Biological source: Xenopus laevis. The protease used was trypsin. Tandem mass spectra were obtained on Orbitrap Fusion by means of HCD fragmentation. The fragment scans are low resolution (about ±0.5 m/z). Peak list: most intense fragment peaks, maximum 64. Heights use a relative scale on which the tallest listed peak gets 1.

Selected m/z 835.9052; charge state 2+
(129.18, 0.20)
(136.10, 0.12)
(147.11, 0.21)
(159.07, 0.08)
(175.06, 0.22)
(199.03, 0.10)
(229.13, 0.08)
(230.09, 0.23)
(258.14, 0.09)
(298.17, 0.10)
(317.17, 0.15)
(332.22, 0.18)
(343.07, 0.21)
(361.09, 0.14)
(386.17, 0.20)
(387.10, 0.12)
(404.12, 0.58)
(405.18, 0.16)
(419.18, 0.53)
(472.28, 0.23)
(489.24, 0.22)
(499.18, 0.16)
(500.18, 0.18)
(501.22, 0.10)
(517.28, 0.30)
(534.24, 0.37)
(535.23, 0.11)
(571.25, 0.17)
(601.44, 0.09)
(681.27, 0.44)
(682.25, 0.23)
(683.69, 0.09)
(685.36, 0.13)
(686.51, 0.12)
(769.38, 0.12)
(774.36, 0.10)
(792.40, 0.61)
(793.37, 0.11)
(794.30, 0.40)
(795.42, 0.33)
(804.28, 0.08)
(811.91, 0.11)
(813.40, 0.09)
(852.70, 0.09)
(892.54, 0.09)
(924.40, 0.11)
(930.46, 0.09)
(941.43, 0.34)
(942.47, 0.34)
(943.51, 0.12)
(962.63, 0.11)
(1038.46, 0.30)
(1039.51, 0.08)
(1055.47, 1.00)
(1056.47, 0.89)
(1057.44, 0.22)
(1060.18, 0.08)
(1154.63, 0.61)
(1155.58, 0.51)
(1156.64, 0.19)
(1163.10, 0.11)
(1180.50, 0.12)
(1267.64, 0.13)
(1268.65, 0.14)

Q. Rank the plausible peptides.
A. SSNDLVNFLFDSGQK
Estimated confidence: confident, 99%

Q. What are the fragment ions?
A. y1 +K 147.11, y3 +GQ 332.22, y4 +S 419.18, y5 +D 534.24, y6 +F 681.27, y7 +L 794.30, y8 +F 941.43, y9 +N 1055.47, y10 +V 1154.63, y11 +L 1267.64, y14^2 +SND 792.40, b2 +SS 175.06, b4 +ND 404.12, b5 +L 517.28, y2-17 258.14, y8-17 924.40, y9-17 1038.46, b4-18 386.17, b5-18 499.18, b5-17 500.18, a5 489.24, b4 iso1 405.18, y5 iso1 535.23, y6 iso1 682.25, y9-17 iso1 1039.51, y10 iso1 1155.58

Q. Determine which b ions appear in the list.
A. b2, b4 and b5.

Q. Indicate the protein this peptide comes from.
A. Clathrin interactor 1 S homeolog (clint1.S, Q63ZU4), residues 320 to 334; it is shared, with other genes numbering 1.

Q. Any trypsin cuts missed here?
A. No missed sites.

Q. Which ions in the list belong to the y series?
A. y1, y3, y4, y5, y6, y7, y8, y9, y10, y11 and y14.